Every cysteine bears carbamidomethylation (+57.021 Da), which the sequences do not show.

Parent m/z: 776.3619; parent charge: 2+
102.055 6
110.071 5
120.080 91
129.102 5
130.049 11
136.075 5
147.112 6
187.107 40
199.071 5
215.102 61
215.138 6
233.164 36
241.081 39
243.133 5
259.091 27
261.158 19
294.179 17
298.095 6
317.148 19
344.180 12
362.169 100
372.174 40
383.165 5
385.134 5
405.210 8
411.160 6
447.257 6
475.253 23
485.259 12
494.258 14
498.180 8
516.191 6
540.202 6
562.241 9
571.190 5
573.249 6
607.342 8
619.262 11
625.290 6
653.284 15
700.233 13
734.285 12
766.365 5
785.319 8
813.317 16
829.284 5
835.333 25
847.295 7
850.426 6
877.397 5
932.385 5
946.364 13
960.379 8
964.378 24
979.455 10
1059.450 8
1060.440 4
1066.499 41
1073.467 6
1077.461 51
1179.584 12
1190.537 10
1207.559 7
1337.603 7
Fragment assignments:
362.169: b3
120.080: imm. F
215.102: b2
1077.461: y9
187.107: a2
233.164: int(FI-CO)
835.333: y7
964.378: y8
475.253: b4
261.158: int(FI)
946.364: y8-H2O
734.285: y6
344.180: int(LET)
619.262: y5
1190.537: y10
562.241: y4
1059.450: y9-H2O
1337.603: y11
215.138: int(LE-CO)
411.160: int(TDGH)
298.095: int(HC)
447.257: a4
102.055: imm. E
243.133: int(LE)
110.071: imm. H
Shortlist:
1) DVFILETDGHCFV (confidence 0.99)
Modifications: only the fixed ones | Chemical formula: C70H102N16O22S | Calculated mass: 1550.7075 Da | Mass error: +1.1 ppm | Intensity explained: 58% | Cleavages seen: 8 of 12 | Protein match: Gelsolin-like protein 1 isoform X1 (LOC116300252, A0A6P8IE70) | Location: 309-321 | Specificity: one end was not made by the enzyme

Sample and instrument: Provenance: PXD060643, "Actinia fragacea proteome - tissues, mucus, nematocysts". Biological source: Actinia fragacea. Experimental condition: extract: SDT buffer protein extract, trypsin digest. The peptides result from digestion with trypsin. Mass spectrometer used: Q Exactive HF.